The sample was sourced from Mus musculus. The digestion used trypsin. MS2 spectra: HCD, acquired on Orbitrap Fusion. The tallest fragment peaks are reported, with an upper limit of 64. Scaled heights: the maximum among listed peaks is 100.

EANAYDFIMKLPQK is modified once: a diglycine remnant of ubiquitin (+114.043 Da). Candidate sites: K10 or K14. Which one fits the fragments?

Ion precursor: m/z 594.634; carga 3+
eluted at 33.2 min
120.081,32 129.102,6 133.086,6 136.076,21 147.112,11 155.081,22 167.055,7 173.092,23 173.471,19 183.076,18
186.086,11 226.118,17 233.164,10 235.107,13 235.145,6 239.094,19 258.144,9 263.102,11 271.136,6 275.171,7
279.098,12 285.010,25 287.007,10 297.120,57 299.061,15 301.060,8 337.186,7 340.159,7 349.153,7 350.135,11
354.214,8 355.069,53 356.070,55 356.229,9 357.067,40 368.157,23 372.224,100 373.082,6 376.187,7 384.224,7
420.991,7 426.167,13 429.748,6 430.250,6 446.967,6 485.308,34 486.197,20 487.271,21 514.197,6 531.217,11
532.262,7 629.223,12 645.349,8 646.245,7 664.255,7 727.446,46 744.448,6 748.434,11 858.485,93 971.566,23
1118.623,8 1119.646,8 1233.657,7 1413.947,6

What is seen for y(1) at 147.112, y(3) at 372.224 and y(4) at 485.308 fits K10 and does not fit K14. The location is K10: EANAYDFIMK(+114.04)LPQK.

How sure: 99%
Peak annotations:
| m/z | ion |
|---|---|
| 147.112 | y(1) +K |
| 275.171 | y(2) +Q |
| 372.224 | y(3) +P |
| 485.308 | y(4) +L |
| 727.446 | y(5) +K(+114.04) |
| 858.485 | y(6) +M |
| 429.748 | y(6)^2+ |
| 971.566 | y(7) +I |
| 1118.623 | y(8) +F |
| 1233.657 | y(9) +D |
| 664.255 | b(6) |
| 129.102 | y(1)-H2O |
| 258.144 | y(2)-NH3 |
| 354.214 | y(3)-H2O |
| 183.076 | b(2)-H2O |
| 297.120 | b(3)-H2O |
| 368.157 | b(4)-H2O |
| 531.217 | b(5)-H2O |
| 646.245 | b(6)-H2O |
| 173.092 | a(2) |
| 186.086 | internal AN |
| 226.118 | internal PQ |
| 235.107 | internal AY |
| 263.102 | internal DF |
| 279.098 | internal YD |
| 349.153 | internal NAY |
| 350.135 | internal AYD |
| 356.229 | internal K(+114.04)L |
| 376.187 | internal DFI |
| 426.167 | internal YDF |
| 487.271 | internal IMK(+114.04) |
| 120.081 | F immonium |
| 136.076 | Y immonium |
| 430.250 | y(6)^2+ 13C |